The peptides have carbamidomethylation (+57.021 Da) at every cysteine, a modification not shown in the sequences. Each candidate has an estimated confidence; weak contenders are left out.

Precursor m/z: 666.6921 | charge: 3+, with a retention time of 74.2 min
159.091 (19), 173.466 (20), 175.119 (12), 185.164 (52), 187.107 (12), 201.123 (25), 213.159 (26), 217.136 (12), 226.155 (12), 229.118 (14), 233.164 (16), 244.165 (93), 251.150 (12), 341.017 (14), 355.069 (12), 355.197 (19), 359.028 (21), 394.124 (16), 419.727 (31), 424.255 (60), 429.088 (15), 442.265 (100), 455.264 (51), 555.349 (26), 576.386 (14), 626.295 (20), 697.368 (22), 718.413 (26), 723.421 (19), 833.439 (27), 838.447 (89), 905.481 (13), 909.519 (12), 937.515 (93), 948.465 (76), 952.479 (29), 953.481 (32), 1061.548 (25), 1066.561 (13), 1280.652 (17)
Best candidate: VILHLM[Oxidation]DVIDDYIPTPK (confidence 99%)
Modifications: oxidation on M6
Chemical formula: C92H148N20O27S
Monoisotopic mass: 1997.0544 Da
Precursor error: +0.1 ppm
Intensity explained: 71%
Neutral mass: 1997.054 Da
Ion assignments:
- 185.16: a2
- 201.12: int. ID-CO
- 213.16: b2
- 226.16: y2-H2O
- 229.12: int. ID
- 244.17: y2
- 251.15: int. LH
- 394.12: int. DDY
- 419.73: b7 2+
- 424.26: y4-H2O
- 442.27: y4
- 555.35: y5
- 576.39: b5
- 718.41: y6
- 723.42: b6
- 833.44: y7
- 838.45: b7
- 909.52: a8
- 937.52: b8
- 948.47: y8
- 1061.55: y9
- 1280.65: b11

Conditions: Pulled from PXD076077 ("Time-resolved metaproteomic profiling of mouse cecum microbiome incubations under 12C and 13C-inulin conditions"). Proteins were digested with trypsin. Spectra from Orbitrap Fusion, fragmentation method HCD.